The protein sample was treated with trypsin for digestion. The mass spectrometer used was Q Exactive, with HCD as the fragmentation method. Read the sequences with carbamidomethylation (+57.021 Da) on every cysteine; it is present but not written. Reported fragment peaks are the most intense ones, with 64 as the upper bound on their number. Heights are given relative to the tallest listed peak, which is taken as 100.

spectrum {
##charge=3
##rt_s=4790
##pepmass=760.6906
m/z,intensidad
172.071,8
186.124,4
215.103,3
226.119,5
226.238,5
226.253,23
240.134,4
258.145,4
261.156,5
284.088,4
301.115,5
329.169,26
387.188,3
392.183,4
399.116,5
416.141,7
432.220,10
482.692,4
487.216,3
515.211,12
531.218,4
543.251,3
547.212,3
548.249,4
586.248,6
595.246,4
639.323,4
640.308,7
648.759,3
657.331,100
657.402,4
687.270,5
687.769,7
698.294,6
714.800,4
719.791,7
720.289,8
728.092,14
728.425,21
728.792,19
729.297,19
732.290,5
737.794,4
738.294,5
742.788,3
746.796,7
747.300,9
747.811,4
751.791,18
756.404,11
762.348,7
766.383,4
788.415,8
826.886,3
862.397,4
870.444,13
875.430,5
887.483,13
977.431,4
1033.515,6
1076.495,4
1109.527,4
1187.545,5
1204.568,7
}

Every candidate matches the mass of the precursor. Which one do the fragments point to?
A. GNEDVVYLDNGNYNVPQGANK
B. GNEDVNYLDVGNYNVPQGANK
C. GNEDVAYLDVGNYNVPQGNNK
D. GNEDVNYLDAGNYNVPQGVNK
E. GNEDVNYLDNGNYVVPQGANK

C = GNEDVAYLDVGNYNVPQGNNK.

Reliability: 99%
Ions assigned:
mz,ion
172.071,b2
215.103,DV internal
226.119,PQ internal
261.156,y2
284.088,b3-17
301.115,b3
329.169,y6^2
392.183,YLD internal
399.116,b4-17
416.141,b4
432.220,y4
487.216,a5
515.211,b5
543.251,y5-17
586.248,b6
640.308,y6-17
657.331,y6
732.290,b7-17
756.404,y7
766.383,y14^2
862.397,b8
870.444,y8
977.431,b9
1033.515,y9
1076.495,b10
1187.545,y11-17
1204.568,y11